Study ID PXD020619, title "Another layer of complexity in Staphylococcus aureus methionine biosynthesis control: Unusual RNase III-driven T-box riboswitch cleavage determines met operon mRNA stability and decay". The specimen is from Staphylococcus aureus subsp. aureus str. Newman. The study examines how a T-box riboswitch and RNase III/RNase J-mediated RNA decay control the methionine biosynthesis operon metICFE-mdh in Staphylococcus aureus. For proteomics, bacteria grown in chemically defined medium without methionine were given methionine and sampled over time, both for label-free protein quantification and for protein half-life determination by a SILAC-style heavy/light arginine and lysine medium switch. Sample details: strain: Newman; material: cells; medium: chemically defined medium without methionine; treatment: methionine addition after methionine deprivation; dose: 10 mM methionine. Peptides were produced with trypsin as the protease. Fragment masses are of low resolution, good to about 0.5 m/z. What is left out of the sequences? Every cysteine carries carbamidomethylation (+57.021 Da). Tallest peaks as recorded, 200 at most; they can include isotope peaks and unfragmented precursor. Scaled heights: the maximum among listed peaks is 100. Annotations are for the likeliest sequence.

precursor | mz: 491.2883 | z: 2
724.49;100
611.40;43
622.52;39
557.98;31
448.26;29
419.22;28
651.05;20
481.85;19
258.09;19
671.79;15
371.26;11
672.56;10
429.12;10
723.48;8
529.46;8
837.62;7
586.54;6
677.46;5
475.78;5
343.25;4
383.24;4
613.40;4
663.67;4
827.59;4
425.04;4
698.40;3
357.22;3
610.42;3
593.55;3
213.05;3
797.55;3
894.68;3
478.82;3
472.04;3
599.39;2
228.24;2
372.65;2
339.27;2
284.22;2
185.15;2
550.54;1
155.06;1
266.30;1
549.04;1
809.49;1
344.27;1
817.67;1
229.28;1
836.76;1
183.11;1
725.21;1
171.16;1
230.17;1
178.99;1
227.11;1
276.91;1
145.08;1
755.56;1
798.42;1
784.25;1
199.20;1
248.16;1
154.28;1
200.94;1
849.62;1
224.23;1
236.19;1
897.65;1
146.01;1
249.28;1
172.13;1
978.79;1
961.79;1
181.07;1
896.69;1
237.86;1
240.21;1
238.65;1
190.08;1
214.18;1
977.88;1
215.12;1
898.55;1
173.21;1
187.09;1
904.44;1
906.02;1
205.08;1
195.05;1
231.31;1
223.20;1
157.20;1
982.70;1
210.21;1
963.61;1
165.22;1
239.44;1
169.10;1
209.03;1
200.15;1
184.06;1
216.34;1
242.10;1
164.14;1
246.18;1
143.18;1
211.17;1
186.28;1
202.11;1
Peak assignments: 383.24 y3 +VEK(+8), 611.40 y5 +DI, 724.49 y6 +I, 837.62 y7 +I, 419.22 y7^2, 894.68 y8 +G, 448.26 y8^2, 258.09 b3 +SGI, 371.26 b4 +I, 599.39 b6 +DI, 698.40 b7 +V, 827.59 b8 +E, 343.25 a4
Assignment: SGIIDIVEK(+8) (0.99)
Theoretical neutral mass: 980.5634 Da; Precursor error: -1.3 ppm; Matched intensity: 51%; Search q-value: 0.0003; Protein's organism: Staphylococcus aureus; Observed mass: 980.562 Da